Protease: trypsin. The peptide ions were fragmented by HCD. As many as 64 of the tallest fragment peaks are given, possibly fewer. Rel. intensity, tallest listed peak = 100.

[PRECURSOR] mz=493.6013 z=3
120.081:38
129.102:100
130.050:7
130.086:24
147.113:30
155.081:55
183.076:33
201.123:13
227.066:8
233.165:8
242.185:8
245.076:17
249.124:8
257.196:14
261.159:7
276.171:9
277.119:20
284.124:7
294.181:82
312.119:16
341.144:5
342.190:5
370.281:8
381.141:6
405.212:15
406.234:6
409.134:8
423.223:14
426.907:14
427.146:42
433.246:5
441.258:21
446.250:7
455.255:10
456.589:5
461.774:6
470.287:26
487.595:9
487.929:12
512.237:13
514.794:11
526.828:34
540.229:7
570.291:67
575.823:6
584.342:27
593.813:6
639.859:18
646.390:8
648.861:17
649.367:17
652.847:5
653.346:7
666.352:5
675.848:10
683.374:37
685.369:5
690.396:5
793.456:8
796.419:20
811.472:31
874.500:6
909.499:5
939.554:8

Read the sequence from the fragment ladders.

Converting the precursor at m/z 493.6013 (3+) to neutral mass gives 1477.782 Da.

y ladder from the C-terminus, baseline water + proton = 19.018:
y1 147.113: +128.095 = K
y2 294.181: +147.068 = F
y3 423.223: +129.042 = E
y4 570.291: +147.068 = F
y5 683.374: +113.083 = L/I
y6 811.472: +128.098 = K
Final y -> MH+: 667.32 = residues left unassigned

b ladder, starting at 1.007 for a proton, read from the N-terminus:
b ion 183.076: +182.069 = residues left unassigned
b ion 312.119: +129.043 = E
b ion 427.146: +115.027 = D
b ion 540.229: +113.083 = L/I
b ion 796.419: +256.190 = perhaps K + K
b ion 909.499: +113.080 = L/I

Across the two ladders, b 540.229 to the complement of y 811.472: 128.10 = K

Putting the steps together: [gap 182.069]EDLKKLFEFK. This is not a full sequence. Any L could be I.

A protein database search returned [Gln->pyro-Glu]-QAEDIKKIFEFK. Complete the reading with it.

[Gln->pyro-Glu]-QA weighs 182.069, for the gap of 182.069.
Peptide mass: 1477.782 Da (calculated).

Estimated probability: 99%
Peak identities: 129.102 -> y1-H2O | 294.181 -> y2 | 570.291 -> y4 | 155.081 -> a2 | 427.146 -> b4 | 120.081 -> imm F | 683.374 -> y5 | 526.828 -> y8++ | 183.076 -> b2 | 811.472 -> y6 | 147.113 -> y1 | 584.342 -> y9++ | 470.287 -> y7++ | 130.086 -> y1-NH3 | 277.119 -> internal FE | 796.419 -> b7 | 639.859 -> y10-H2O++ | 245.076 -> internal ED | 649.367 -> y10++ 13C | 648.861 -> y10++ | 312.119 -> b3 | 405.212 -> y3-H2O | 257.196 -> internal KK | 423.223 -> y3 | 512.237 -> a5 | 487.929 -> prec-NH3+++ | 455.255 -> b8++ | 487.595 -> prec-H2O+++ | 276.171 -> y2-H2O | 227.066 -> internal ED-H2O | 409.134 -> b4-H2O | 370.281 -> internal IKK | 242.185 -> internal IK | 249.124 -> internal FE-CO | 233.165 -> internal IF-CO | 793.456 -> y6-H2O | 284.124 -> a3 | 446.250 -> b8-H2O++ | 261.159 -> internal IF | 540.229 -> b5 | 575.823 -> y9-NH3++ | 461.774 -> y7-NH3++ | 909.499 -> b8 | 342.190 -> y5++ | 666.352 -> y5-NH3 | 456.589 -> y11+++